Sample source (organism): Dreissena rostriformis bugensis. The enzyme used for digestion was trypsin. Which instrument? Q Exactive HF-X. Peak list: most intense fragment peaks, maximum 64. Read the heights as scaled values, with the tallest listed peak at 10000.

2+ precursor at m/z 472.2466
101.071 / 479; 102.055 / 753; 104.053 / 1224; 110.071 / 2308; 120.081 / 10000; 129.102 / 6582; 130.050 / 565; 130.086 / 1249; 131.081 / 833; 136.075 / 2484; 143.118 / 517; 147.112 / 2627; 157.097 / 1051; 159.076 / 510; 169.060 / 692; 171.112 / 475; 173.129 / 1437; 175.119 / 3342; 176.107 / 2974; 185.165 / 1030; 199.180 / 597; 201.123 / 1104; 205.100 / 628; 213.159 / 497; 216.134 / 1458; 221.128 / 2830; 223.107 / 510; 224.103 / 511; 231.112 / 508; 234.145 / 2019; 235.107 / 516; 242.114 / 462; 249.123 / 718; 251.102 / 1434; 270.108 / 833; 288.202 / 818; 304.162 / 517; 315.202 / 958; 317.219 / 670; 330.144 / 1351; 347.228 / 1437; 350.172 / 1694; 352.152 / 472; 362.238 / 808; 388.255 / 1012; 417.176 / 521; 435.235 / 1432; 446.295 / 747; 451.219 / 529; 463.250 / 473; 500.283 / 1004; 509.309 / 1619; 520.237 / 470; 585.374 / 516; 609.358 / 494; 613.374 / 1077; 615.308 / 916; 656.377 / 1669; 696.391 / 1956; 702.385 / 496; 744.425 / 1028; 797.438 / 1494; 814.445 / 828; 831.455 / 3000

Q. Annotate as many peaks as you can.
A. 147.112 = y1+ | 362.238 = y3+ | 509.309 = y4+ | 656.377 = y5+ | 814.445 = y7+ | 130.050 = b1+ | 129.102 = y1-H2O+ | 130.086 = y1-NH3+ | 169.060 = b2-H2O+ | 270.108 = b3-H2O+ | 417.176 = b4-H2O+ | 102.055 = a1+ | 159.076 = a2+ | 120.081 = imm. F

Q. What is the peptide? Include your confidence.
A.
1. (ac)-SGTFFSKK (probable, 95%)